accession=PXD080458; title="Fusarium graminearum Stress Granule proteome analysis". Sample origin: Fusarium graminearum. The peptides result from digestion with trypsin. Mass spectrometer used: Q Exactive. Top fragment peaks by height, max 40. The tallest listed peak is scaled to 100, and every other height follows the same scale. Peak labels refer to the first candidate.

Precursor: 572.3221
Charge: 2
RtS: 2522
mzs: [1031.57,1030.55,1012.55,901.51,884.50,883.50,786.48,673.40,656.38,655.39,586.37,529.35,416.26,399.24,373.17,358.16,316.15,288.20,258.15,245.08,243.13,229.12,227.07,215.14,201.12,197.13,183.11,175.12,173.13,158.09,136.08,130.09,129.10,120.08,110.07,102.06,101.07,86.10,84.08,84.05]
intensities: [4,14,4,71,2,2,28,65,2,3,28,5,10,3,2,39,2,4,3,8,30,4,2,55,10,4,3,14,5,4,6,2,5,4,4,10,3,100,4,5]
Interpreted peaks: [(175.12, "y1 +R"), (288.20, "y2 +L"), (416.26, "y3 +Q"), (529.35, "y4 +I"), (586.37, "y5 +G"), (673.40, "y6 +S"), (786.48, "y7 +L"), (901.51, "y8 +D"), (1030.55, "y9 +E"), (243.13, "b2 +LE"), (358.16, "b3 +D"), (158.09, "y1-NH3"), (399.24, "y3-NH3"), (655.39, "y6-H2O"), (656.38, "y6-NH3"), (883.50, "y8-H2O"), (1012.55, "y9-H2O"), (215.14, "a2"), (173.13, "internal LS-CO"), (183.11, "internal LS-H2O"), (201.12, "internal LS"), (227.07, "internal ED-H2O"), (229.12, "internal DL"), (245.08, "internal ED"), (258.15, "internal LSG"), (316.15, "internal DLS"), (373.17, "internal DLSG"), (84.05, "E-H2O immonium"), (86.10, "L/I immonium"), (101.07, "Q immonium"), (102.06, "E immonium"), (884.50, "y8-H2O+i")]
Best candidate: LEDLSGIQLR (prob. 99%)
Mods: none
Chemical formula: C49H86N14O17
Calculated mass: 1142.6295 Da
Precursor error: +0.1 ppm
Bond coverage: 9 of 9
Protein: Cytochrome b561 domain-containing protein (FUG_LOCUS35118, A0A4E9D2Q4)
Measured neutral mass: 1142.630 Da